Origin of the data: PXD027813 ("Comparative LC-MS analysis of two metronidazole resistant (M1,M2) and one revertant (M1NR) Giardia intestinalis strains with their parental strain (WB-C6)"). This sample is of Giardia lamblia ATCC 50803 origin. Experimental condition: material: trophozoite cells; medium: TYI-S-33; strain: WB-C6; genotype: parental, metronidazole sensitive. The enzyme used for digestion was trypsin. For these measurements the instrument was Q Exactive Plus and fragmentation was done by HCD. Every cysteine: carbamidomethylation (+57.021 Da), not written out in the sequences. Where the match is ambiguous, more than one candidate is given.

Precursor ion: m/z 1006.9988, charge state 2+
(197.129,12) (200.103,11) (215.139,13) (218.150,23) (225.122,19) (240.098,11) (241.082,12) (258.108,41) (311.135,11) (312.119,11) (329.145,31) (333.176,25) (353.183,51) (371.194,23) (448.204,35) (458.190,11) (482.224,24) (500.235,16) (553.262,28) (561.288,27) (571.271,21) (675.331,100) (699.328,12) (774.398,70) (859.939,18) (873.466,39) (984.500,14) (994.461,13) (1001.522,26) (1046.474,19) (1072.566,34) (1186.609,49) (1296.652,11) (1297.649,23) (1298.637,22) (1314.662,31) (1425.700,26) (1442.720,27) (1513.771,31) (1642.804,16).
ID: ELQEAQQNAQVVNLDDAK (0.90); EQLEAQQNAQVVNLDDAK (0.05)
Modifications: none; Matched intensity: 91%; Bond coverage: 14 of 17; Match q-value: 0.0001; Source protein: Axoneme-associated protein GASP-180 (GL50803_0016745, A8BBT5); Position in protein: 404-421; Protein's organism: Giardia intestinalis; Neutral mass: 2011.983 Da; Order not shown by the fragments: E1-Q3, A17-K18
Fragment matches, assuming the first: 200.103 int AQ, 215.139 a2, 218.150 y2, 225.122 b2-H2O, 240.098 int QE-H2O, 258.108 int QE, 311.135 int QEA-H2O, 329.145 int QEA, 333.176 y3, 353.183 b3-H2O, 371.194 b3, 448.204 y4, 458.190 int NLDD, 482.224 b4-H2O, 500.235 b4, 553.262 b5-H2O, 561.288 y5, 571.271 b5, 675.331 y6, 699.328 b6, 774.398 y7, 873.466 y8, 984.500 y9-NH3, 994.461 b9-H2O, 1001.522 y9, 1072.566 y10, 1186.609 y11, 1296.652 y12-H2O, 1297.649 y12-NH3, 1314.662 y12, 1425.700 y13-NH3, 1442.720 y13, 1513.771 y14, 1642.804 y15